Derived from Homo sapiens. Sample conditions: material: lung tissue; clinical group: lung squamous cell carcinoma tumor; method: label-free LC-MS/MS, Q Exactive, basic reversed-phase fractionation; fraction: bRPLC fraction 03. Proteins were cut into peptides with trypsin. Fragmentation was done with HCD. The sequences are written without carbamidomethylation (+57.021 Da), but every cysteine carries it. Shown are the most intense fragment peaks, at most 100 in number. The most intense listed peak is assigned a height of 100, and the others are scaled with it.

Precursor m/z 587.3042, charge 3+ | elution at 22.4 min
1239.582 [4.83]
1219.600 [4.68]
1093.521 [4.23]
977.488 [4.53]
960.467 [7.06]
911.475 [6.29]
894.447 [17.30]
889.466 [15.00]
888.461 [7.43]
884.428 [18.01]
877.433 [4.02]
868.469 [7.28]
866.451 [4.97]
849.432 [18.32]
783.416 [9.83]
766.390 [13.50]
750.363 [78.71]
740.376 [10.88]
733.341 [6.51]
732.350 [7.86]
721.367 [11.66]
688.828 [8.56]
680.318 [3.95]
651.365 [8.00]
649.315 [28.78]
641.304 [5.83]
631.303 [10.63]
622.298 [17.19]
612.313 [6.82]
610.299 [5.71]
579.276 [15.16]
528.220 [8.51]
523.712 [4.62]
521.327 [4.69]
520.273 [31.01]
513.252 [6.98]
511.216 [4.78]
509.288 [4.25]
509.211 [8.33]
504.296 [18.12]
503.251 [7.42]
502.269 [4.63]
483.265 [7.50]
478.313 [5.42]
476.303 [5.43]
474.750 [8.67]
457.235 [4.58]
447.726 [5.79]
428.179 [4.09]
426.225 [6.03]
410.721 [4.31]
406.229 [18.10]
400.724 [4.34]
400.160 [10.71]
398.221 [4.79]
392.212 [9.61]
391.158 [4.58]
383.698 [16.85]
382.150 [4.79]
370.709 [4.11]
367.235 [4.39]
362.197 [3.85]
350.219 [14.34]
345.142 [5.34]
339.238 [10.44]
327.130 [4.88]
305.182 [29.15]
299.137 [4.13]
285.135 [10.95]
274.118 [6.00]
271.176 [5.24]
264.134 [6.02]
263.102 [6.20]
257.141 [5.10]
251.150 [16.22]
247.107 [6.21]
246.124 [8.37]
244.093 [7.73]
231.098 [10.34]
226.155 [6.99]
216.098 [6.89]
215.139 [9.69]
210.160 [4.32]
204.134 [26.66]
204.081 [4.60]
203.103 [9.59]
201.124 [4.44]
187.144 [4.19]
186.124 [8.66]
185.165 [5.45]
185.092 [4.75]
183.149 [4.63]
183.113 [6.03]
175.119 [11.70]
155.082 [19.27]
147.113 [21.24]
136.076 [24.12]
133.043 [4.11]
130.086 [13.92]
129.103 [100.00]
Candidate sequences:
* (carb)-KVLHFDQVTENTTGK (prob. 99%)
Molecular formula: C76H122N22O26; Monoisotopic mass: 1758.8901 Da; Matched intensity: 65%; Protein: Serpin B3 (SERPINB3, P29508); Taxon: Homo sapiens
Explained peaks: 147.11 [y1], 204.13 [y2], 305.18 [y3], 406.23 [y4], 520.27 [y5], 649.32 [y6], 750.36 [y7], 849.43 [y8], 977.49 [y9], 1239.58 [y11], 688.83 [y12++], 271.18 [b2], 783.42 [b6], 392.21 [b6++], 911.48 [b7], 129.10 [y1-H2O], 130.09 [y1-NH3], 186.12 [y2-H2O], 503.25 [y5-NH3], 631.30 [y6-H2O], 732.35 [y7-H2O], 733.34 [y7-NH3], 960.47 [y9-NH3], 680.32 [y12-NH3++], 367.24 [b3-NH3], 504.30 [b4-NH3], 651.37 [b5-NH3], 766.39 [b6-NH3], 383.70 [b6-NH3++], 894.45 [b7-NH3], 447.73 [b7-NH3++], 183.11 [internal VT-H2O], 185.09 [internal TT-H2O], 201.12 [internal VT], 203.10 [internal TT], 216.10 [internal NT], 231.10 [internal TE], 244.09 [internal DQ], 251.15 [internal LH], 257.14 [internal HF-CO], 263.10 [internal FD], 285.14 [internal HF], 327.13 [internal TEN-H2O], 345.14 [internal TEN], 350.22 [internal VLH], 391.16 [internal FDQ], 398.22 [internal LHF], 400.16 [internal HFD], 528.22 [internal HFDQ]